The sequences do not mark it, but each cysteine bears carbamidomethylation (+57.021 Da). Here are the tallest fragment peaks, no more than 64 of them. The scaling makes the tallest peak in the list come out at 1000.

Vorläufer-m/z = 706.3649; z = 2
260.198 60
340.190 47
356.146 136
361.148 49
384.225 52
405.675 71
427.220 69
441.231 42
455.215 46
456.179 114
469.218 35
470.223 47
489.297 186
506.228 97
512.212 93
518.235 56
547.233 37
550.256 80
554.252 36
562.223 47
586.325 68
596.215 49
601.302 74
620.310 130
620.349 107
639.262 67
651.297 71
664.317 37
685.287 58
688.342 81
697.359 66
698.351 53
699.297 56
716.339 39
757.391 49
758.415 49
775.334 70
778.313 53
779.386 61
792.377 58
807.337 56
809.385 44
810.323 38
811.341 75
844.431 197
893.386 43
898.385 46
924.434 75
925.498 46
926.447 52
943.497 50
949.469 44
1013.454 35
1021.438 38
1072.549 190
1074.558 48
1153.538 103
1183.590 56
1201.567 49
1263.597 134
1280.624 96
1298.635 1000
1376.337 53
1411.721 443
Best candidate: LPEEVSHMTQLK
Estimated confidence: 99%
Mods: none | Molecular formula: C61H102N16O20S | Bond coverage: 9 of 11 | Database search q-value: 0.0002 | Protein: Leucine-rich repeat and death domain-containing protein 1 (Lrrd1, Q8C0R9) | Residues: 637-648 | Species: Mus musculus | Precursor neutral mass: 1410.715 Da
Interpreted peaks: y_2 = 260.198; y_4 = 489.297; y_5 = 620.349; y_6 = 757.391; y_7 = 844.431; y_8 = 943.497; y_9 = 1072.549; y_10 = 1201.567; y_10^2 = 601.302; y_11 = 1298.635; b_3 = 340.190; b_7 = 792.377; y_8-18 = 925.498; y_10-18 = 1183.590; y_11-18 = 1280.624; precursor-18^2 = 697.359; precursor = 1411.721; internal-PEE = 356.146; internal-PEEV = 455.215

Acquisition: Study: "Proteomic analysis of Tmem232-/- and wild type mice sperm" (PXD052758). The origin of the sample is Mus musculus. Experimental condition: material: sperm from caudal epididymis; time: 8 weeks old; multiplexed genotypes: Tmem232 knockout and wild type. Proteins were proteolysed with trypsin. Instrument for these spectra: timsTOF Pro. The peak lists were processed by MaxQuant, which moves fragments of known charge to their 1+ m/z.